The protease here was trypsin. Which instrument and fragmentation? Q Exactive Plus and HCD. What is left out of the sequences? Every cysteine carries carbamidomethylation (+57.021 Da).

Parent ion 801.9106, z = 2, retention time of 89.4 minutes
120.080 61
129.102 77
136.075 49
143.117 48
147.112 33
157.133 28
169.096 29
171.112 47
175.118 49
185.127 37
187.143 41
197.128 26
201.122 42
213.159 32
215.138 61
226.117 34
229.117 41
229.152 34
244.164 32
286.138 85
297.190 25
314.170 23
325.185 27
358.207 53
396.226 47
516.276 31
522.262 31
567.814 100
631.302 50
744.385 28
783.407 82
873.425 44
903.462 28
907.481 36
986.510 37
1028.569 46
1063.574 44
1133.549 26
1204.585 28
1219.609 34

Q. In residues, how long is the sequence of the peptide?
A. It contains 14 residues.

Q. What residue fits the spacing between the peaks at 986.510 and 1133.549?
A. Gap: 147.039 | Match: methionine (M) with oxidation | Residue mass: 147.035

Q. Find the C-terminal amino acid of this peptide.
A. Lysine, K.

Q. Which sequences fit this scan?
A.
* LDQLM(ox)IELDGTPNK	fairly confident

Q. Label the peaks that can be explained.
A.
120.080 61 n/a
129.102 77 y1-H2O
136.075 49 n/a
143.117 48 n/a
147.112 33 y1
157.133 28 n/a
169.096 29 n/a
171.112 47 n/a
175.118 49 n/a
185.127 37 n/a
187.143 41 n/a
197.128 26 n/a
201.122 42 a2
213.159 32 n/a
215.138 61 n/a
226.117 34 n/a
229.117 41 b2
229.152 34 n/a
244.164 32 n/a
286.138 85 internal LDG
297.190 25 n/a
314.170 23 n/a
325.185 27 n/a
358.207 53 y3
396.226 47 n/a
516.276 31 y5
522.262 31 n/a
567.814 100 n/a
631.302 50 y6
744.385 28 y7
783.407 82 n/a
873.425 44 y8
903.462 28 n/a
907.481 36 n/a
986.510 37 y9
1028.569 46 n/a
1063.574 44 n/a
1133.549 26 y10
1204.585 28 n/a
1219.609 34 n/a

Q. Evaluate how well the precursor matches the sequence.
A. Taking 801.9058 as the calculated m/z, the error equals +6.0 ppm.